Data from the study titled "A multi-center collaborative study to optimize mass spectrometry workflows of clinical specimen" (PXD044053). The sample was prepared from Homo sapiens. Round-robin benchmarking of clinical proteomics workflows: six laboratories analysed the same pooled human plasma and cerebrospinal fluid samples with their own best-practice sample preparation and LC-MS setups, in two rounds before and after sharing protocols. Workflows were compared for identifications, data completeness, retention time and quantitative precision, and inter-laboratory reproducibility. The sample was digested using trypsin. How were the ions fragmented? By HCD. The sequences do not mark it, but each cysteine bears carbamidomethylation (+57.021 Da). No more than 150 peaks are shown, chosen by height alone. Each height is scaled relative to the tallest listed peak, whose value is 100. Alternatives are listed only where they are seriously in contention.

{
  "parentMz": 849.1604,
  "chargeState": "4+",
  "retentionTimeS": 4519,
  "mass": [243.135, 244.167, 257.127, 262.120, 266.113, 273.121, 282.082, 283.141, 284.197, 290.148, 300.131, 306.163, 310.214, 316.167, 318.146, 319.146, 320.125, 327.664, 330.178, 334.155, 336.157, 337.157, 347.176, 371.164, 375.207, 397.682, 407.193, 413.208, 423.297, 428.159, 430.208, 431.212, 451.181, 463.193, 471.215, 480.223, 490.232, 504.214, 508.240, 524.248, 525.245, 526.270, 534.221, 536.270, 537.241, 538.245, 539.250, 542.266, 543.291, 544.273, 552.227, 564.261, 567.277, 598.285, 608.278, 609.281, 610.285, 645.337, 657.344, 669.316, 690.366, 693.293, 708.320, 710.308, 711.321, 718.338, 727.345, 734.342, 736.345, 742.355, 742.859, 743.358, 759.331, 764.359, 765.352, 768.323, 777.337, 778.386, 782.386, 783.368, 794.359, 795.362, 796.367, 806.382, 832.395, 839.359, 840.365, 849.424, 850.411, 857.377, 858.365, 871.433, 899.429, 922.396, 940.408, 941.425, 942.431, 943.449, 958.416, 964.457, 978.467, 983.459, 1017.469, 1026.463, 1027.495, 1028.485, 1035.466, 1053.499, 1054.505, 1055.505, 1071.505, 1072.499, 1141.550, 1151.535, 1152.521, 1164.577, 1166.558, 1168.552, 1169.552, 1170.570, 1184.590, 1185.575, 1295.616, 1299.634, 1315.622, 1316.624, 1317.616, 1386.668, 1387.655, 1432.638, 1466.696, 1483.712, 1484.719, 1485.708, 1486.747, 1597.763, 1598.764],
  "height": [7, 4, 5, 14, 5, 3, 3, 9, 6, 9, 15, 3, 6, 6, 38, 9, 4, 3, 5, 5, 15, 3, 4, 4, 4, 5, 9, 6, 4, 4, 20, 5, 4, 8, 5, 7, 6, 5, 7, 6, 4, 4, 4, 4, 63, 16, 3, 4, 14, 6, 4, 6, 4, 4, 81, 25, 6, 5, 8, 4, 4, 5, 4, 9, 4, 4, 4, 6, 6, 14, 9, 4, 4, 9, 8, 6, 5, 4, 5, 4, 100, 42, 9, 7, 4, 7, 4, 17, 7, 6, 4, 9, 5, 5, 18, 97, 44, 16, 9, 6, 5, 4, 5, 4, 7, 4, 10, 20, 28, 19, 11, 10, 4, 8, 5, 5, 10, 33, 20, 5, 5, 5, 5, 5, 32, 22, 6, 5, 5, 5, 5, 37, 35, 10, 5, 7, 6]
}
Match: ATYATSDFTLLELNNAANPAFNLFWAGW[+3.9949]DR
ID confidence: 90%
Modified residues: oxidation to kynurenine on W28; Elemental formula: C156H221N39O47; Monoisotopic mass: 3392.6102 Da; Mass error: +0.7 ppm; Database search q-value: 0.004; From protein: Protease 1 (P15636); Location: 312-341; Taxon: Achromobacter lyticus; Observed mass: 3392.612 Da; Order taken from the database: A1-Y3, S6-D7, E12-A17, D29-R30
Peak identities: 290.148 [y2] | 480.223 [y3] | 537.241 [y4] | 608.278 [y5] | 794.359 [y6] | 397.682 [y6^2] | 941.425 [y7] | 471.215 [y7^2] | 1054.505 [y8] | 1168.552 [y9] | 1315.622 [y10] | 1386.668 [y11] | 1483.712 [y12] | 742.355 [y12^2] | 1597.763 [y13] | 336.157 [b3] | 407.193 [b4] | 508.240 [b5] | 710.308 [b7] | 857.377 [b8] | 958.416 [b9] | 1071.505 [b10] | 1184.590 [b11] | 273.121 [y2-NH3] | 463.193 [y3-NH3] | 777.337 [y6-NH3] | 1151.535 [y9-NH3] | 1466.696 [y12-NH3] | 318.146 [b3-H2O] | 490.232 [b5-H2O] | 839.359 [b8-H2O] | 940.408 [b9-H2O] | 1053.499 [b10-H2O] | 1166.558 [b11-H2O] | 1295.616 [b12-H2O] | 243.135 [int LE] | 257.127 [int NAA] | 262.120 [int FN] | 283.141 [int ANP] | 300.131 [int NNA] | 306.163 [int FW-CO] | 316.167 [int PAF] | 334.155 [int FW] | 430.208 [int NPAF] | 451.181 [int TSDF] | 543.291 [int PAFNL] | 690.366 [int PAFNLF] | 319.146 [b3-H2O isotope] | 337.157 [b3 isotope] | 431.212 [int NPAF isotope] | 538.245 [y4 isotope] | 539.250 [y4 2nd isotope] | 609.281 [y5 isotope] | 610.285 [y5 2nd isotope] | 742.859 [y12^2 isotope] | 743.358 [y12^2 2nd isotope] | 795.362 [y6 isotope] | 796.367 [y6 2nd isotope] | 840.365 [b8-H2O isotope] | 942.431 [y7 isotope] | 1055.505 [y8 isotope] | 1169.552 [y9 isotope] | 1316.624 [y10 isotope] | 1317.616 [y10 2nd isotope] | 1484.719 [y12 isotope] | 1598.764 [y13 isotope]